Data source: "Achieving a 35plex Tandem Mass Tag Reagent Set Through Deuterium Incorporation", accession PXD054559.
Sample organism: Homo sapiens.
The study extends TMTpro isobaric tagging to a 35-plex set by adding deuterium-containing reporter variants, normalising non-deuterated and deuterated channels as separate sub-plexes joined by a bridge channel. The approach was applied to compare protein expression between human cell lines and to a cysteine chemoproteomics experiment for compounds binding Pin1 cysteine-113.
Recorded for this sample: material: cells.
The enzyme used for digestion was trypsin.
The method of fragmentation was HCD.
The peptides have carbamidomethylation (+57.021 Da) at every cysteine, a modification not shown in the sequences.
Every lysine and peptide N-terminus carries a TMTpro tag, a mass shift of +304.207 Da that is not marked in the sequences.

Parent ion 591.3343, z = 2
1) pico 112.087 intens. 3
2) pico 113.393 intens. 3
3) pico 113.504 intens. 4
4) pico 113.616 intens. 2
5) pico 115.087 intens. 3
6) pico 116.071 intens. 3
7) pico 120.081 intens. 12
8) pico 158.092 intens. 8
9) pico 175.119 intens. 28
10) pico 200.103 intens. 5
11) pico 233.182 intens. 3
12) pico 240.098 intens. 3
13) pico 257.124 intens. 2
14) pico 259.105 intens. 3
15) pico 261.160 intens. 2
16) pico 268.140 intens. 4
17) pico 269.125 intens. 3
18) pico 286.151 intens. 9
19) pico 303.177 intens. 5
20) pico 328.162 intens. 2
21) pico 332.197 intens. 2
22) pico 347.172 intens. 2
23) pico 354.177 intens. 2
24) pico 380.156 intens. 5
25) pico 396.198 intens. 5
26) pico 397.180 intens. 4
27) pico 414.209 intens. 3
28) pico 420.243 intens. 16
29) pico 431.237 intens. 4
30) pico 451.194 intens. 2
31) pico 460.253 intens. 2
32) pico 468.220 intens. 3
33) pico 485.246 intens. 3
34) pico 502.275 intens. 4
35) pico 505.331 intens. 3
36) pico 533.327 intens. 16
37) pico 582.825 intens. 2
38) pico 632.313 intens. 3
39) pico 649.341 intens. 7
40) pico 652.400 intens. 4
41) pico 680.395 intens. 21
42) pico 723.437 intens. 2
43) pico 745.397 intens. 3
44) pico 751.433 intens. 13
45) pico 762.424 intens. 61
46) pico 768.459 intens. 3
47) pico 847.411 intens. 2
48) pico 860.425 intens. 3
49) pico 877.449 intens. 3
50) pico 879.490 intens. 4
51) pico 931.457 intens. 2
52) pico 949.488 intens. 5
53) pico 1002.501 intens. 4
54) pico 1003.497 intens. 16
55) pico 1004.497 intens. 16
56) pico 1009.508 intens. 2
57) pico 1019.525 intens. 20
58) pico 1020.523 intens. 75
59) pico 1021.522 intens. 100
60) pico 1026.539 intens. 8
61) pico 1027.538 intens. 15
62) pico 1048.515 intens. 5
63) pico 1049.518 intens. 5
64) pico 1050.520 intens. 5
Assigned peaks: 175.119 -> y1 +R, 303.177 -> y2 +Q, 431.237 -> y3 +Q, 502.275 -> y4 +A, 649.341 -> y5 +F, 762.424 -> y6 +I, 420.243 -> b1 +D, 533.327 -> b2 +I, 680.395 -> b3 +F, 751.433 -> b4 +A, 879.490 -> b5 +Q, 158.092 -> y1-NH3, 286.151 -> y2-NH3, 414.209 -> y3-NH3, 485.246 -> y4-NH3, 632.313 -> y5-NH3, 745.397 -> y6-NH3, 505.331 -> a2, 652.400 -> a3, 723.437 -> a4, 582.825 -> p-NH3++, 328.162 -> internal-AQQ, 332.197 -> internal-IFA, 347.172 -> internal-FAQ, 460.253 -> internal-IFAQ, 112.087 -> immonium R-NH3, 120.081 -> immonium F
Sequence: DIFAQQR
Posterior probability: 0.99
Share of listed intensity explained: 41%
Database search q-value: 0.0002
Measured neutral mass: 1180.654 Da
Residues whose order the peaks leave open: none